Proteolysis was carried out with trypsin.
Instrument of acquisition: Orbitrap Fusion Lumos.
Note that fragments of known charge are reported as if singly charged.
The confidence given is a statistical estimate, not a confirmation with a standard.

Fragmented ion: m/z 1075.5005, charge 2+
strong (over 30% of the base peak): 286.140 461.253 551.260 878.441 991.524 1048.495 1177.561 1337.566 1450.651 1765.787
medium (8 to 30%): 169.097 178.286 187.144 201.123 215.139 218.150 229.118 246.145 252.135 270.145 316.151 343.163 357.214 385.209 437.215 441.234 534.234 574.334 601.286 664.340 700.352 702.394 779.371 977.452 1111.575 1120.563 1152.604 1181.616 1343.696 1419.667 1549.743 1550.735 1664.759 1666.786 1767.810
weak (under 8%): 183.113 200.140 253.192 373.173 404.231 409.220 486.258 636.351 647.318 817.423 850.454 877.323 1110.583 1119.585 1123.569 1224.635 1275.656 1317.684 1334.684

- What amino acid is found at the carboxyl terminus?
  Lysine, K.

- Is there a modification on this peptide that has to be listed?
  Yep: carbamidomethylation on C9 and carbamidomethylation on C12.

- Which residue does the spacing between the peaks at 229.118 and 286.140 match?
  Spacing 57.022 -> glycine (G), residue mass 57.021.

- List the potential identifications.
  DLGVTDVLC[Carbamidomethyl]EAC[Carbamidomethyl]DQLGWAK
P(correct): 99%

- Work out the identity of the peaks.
  200.140 (y2-H2O), 201.123 (a2), 218.150 (y2), 229.118 (b2), 286.140 (b3), 316.151 (internal-VTD), 357.214 (a4), 373.173 (internal-GVTD), 385.209 (b4), 404.231 (y3), 461.253 (y4), 486.258 (b5), 574.334 (y5), 601.286 (b6), 700.352 (b7), 702.394 (y6), 817.423 (y7), 977.452 (y8), 1048.495 (y9), 1337.566 (y11), 1450.651 (y12), 1549.743 (y13), 1550.735 (y13+i), 1664.759 (y14), 1765.787 (y15)

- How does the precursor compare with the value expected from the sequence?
  The calculated value is m/z 1075.4983, and the resulting error is +2.1 ppm.

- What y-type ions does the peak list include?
  y2, y3, y4, y5, y6, y7, y8, y9, y11, y12, y13, y14 and y15.

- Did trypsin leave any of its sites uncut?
  It has none.

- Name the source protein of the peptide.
  Probable ATP-dependent RNA helicase DDX47 (Ddx47, Q9CWX9), residues 28 to 46.